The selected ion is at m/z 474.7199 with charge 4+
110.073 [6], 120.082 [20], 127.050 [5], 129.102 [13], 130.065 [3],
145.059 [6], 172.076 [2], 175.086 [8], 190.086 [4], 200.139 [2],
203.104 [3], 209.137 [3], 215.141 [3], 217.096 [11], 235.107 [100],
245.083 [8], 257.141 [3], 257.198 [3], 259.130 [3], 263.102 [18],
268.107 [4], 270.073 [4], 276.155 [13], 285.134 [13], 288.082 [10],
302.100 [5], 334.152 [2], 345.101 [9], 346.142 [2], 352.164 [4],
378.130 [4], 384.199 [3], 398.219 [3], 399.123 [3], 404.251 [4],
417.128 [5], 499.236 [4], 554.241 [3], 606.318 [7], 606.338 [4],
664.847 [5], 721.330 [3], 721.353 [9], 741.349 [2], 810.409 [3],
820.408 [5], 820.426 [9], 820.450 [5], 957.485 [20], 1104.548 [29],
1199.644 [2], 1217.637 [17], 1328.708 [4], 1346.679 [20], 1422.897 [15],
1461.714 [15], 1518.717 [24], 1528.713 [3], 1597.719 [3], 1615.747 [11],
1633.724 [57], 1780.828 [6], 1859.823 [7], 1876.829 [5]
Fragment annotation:
  276.155 y2 +KE
  404.251 y3 +K
  606.318 y5 +MA
  721.353 y6 +D
  820.426 y7 +V
  957.485 y8 +H
  1104.548 y9 +F
  1217.637 y10 +I
  1346.679 y11 +E
  1461.714 y12 +D
  1518.717 y13 +G
  1780.828 y15 +FD
  263.102 b2 +DF
  378.130 b3 +D
  259.130 y2-NH3
  130.065 y2-NH3(2+)
  1199.644 y10-H2O
  664.847 y11-H2O(2+)
  1615.747 y14-H2O
  235.107 a2
  200.139 internal-AK
  257.141 internal-FH-CO
  257.198 internal-KK
  285.134 internal-FH
  288.082 internal-DGD
  302.100 internal-GDE
  346.142 internal-VDM
  352.164 internal-HVD
  384.199 internal-FHV
  398.219 internal-IFH
  417.128 internal-DGDE
  499.236 internal-FHVD
  110.073 immonium H
  120.082 immonium F
Top hit: DFDGDEIFHVDMAKKE (prob. 99%)
Mods: none | Theoretical neutral mass: 1894.8407 Da | Error: +5.1 ppm | Explained intensity: 66% | Protein: HLA class II histocompatibility antigen, DR alpha chain (HLA-DRA, P01903) | Residues: 50-65 | Organism: Homo sapiens | Precursor neutral mass: 1894.850 Da | Residues the ladder does not order: M12-A13, K15-E16

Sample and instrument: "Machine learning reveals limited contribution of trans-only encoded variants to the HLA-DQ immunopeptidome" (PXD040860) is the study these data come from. Organism of origin: Homo sapiens. The peptides went into the measurement without being digested by a protease. Data were collected on TripleTOF 5600.